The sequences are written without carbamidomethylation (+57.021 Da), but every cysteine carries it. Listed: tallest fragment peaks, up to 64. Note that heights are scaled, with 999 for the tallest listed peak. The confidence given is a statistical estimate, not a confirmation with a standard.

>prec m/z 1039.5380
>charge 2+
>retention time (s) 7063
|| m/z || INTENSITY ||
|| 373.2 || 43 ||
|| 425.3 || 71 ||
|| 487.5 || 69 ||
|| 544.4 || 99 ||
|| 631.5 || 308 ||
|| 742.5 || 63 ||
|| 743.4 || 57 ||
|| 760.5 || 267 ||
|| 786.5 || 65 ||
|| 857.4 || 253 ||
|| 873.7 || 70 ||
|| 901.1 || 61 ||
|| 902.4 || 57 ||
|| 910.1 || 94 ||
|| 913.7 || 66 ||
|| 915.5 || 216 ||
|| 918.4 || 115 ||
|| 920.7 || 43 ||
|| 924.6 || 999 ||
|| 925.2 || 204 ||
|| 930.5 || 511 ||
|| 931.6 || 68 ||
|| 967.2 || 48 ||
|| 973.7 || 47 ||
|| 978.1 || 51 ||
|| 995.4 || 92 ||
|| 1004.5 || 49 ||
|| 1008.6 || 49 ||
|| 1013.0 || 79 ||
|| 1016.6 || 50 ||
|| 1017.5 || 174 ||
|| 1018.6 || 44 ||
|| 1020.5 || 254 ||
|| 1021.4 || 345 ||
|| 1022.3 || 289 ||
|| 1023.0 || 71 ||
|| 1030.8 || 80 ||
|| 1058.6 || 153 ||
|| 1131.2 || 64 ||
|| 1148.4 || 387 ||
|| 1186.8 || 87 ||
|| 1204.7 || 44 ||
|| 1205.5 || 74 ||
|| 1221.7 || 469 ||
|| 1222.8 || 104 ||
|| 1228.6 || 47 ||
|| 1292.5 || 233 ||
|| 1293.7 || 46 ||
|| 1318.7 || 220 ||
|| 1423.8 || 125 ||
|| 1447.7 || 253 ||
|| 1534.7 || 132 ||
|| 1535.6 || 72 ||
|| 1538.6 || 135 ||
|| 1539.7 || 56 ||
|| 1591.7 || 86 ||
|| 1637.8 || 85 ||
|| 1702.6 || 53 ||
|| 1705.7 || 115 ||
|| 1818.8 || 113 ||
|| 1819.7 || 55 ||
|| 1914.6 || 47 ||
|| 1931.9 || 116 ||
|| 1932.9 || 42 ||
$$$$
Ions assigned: 373.2 is y3; 487.5 is y4; 544.4 is y5; 631.5 is y6; 760.5 is y7; 873.7 is y8; 930.5 is y9; 1058.6 is y10; 1221.7 is y11; 1292.5 is y12; 1423.8 is y13; 1538.6 is y14; 1637.8 is y15; 924.6 is y17²⁺; 786.5 is b7; 857.4 is b8; 1020.5 is b9; 1148.4 is b10; 1205.5 is b11; 1318.7 is b12; 1447.7 is b13; 1534.7 is b14; 1591.7 is b15; 1705.7 is b16; 1818.8 is b17; 1931.9 is b18; 742.5 is y7-H2O; 913.7 is y9-NH3; 1204.7 is y11-NH3; 915.5 is y17-H2O²⁺; 1030.8 is parent-H2O²⁺; 931.6 is y9+i; 1222.8 is y11+i; 1535.6 is b14+i; 1539.7 is y14+i; 1819.7 is b17+i; 1932.9 is b18+i
Proposed sequence: MVPIVDMAYQGLESGNLLK (99%)
Modified residues: none; Theoretical neutral mass: 2077.0588 Da; Mass error: +1.3 ppm; Share of listed intensity explained: 73%; Bonds covered: 16 of 18; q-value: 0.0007; Precursor neutral mass: 2077.061 Da

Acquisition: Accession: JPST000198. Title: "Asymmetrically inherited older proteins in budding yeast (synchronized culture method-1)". Taxonomy: Saccharomyces cerevisiae. The sample: material: daughter cells; treatment: alpha-factor synchronization; time: one cell cycle after G1 release; fraction: fraction 4. Proteins were cut into peptides with trypsin. For these measurements the instrument was LTQ Orbitrap. Fragment m/z values are accurate only to about 0.5.